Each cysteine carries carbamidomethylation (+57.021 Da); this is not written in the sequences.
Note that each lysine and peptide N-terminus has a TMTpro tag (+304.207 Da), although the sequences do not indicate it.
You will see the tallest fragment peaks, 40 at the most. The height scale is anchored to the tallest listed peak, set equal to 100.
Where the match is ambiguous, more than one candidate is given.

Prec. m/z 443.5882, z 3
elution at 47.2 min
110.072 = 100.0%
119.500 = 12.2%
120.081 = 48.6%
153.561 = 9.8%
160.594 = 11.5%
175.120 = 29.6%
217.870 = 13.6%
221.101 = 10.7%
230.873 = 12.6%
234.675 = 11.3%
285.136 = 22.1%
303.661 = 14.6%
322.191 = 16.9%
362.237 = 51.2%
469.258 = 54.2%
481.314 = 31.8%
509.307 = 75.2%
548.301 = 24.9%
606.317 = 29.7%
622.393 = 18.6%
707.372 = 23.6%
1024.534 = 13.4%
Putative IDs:
* GFLTHFFR [99%]
Calculated monoisotopic mass: 1327.7362 Da | Mass error: +5.0 ppm | Intensity explained: 81% | Source protein: Protein O-mannosyl-transferase TMEM260 (Tmem260, Q8BMD6) | Species: Mus musculus | Stretches of unproven order: none
What each peak is: 110.072: immonium H; 120.081: immonium F; 175.120: y1; 285.136: int HF; 303.661: y4^2+; 322.191: y2; 362.237: b1; 469.258: y3; 481.314: a2; 509.307: b2; 606.317: y4; 622.393: b3; 707.372: y5

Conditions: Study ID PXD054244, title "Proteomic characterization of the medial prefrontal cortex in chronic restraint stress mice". Sample from Mus musculus. Experimental condition: material: medial prefrontal cortex. Proteins were proteolysed with trypsin. The peptides were measured on Orbitrap Fusion Lumos.